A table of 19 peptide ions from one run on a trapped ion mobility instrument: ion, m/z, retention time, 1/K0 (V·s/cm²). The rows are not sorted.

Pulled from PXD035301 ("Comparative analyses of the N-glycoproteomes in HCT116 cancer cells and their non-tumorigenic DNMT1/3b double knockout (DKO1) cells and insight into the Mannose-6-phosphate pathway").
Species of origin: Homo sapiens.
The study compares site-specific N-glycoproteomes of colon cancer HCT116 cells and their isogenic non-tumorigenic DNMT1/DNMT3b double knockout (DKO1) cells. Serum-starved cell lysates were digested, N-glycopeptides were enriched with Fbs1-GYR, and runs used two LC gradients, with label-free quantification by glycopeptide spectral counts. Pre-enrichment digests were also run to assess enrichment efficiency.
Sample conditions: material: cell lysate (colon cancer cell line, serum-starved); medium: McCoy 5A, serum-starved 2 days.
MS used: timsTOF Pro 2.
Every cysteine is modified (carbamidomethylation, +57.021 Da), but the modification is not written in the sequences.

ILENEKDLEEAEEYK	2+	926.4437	24.0	1.163
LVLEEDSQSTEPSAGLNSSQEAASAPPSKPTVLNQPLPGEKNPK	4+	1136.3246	30.9	1.181
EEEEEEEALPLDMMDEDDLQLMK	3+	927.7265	49.3	0.979
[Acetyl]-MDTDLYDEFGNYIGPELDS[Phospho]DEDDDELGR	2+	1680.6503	53.0	1.454
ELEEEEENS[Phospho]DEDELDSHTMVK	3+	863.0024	25.9	1.008
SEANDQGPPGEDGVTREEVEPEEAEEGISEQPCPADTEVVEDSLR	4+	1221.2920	36.6	1.083
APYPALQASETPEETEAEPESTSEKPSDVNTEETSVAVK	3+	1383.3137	29.4	1.257
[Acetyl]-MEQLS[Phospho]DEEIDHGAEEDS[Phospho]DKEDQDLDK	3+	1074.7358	33.4	1.050
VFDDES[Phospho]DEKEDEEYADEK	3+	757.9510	20.6	0.866
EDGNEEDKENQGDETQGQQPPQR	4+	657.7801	8.4	0.870
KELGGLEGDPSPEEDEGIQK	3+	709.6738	20.9	0.860
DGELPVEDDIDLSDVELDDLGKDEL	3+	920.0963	50.3	1.106
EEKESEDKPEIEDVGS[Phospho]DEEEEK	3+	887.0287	17.3	0.965
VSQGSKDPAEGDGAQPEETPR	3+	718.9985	10.4	0.848
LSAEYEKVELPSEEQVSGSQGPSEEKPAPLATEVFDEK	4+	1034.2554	36.5	0.997
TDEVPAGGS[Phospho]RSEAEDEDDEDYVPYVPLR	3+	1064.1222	38.0	1.008
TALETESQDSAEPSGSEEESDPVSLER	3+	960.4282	26.8	0.968
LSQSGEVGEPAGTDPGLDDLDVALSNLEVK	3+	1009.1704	49.3	1.147
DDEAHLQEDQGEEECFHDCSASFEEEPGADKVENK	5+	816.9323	24.8	1.026